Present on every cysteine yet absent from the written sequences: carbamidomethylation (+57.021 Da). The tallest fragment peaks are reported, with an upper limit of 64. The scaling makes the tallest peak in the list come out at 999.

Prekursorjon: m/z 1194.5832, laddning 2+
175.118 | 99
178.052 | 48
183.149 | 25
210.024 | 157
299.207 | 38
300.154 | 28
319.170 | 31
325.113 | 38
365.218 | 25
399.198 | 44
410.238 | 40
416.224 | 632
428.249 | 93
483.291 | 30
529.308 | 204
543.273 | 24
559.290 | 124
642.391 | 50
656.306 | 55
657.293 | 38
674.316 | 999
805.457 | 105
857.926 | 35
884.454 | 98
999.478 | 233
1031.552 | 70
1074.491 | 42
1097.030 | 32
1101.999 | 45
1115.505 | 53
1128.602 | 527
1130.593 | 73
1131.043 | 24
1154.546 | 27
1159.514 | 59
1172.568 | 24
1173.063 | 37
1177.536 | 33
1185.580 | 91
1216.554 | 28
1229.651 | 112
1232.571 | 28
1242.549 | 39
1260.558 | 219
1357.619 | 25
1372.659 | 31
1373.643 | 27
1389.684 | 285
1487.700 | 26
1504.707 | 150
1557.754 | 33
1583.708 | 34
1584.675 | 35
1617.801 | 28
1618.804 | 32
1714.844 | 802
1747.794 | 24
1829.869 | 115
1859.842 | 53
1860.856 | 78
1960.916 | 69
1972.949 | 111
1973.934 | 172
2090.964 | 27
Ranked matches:
1. KGLEMDPIDCTPPEYILPGSR (near certain)
Error: +0.7 ppm
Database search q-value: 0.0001
Identified fragments:
b6 674.316
y15 1714.844
y4 416.224
y10 1128.602
y12 1389.684
b9 999.478
b11 1260.558
y5 529.308
y13 1504.707
b5 559.290
y16 1829.869
y11 1229.651
b17 1972.949
y7 805.457
y1 175.118
b8 884.454
b4 428.249
prec-H2O++ 1185.580
b16 iso1 1860.856
y9 1031.552
y17 1960.916
b10 1159.514
b6-H2O 656.306
b16 1859.842
y6 642.391
y4-NH3 399.198
b4-H2O 410.238
b11-H2O 1242.549
b3 299.207
b6-NH3 657.293
y15++ 857.926
b14 1583.708
y14 iso1 1618.804
y3 319.170
y12-NH3 1372.659
a11 1232.571
GLE internal 300.154
y14 1617.801
b12 1357.619

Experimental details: Organisms in this study: Homo sapiens and Mus musculus. The proteins had been digested by trypsin. The measurements were made on Q Exactive.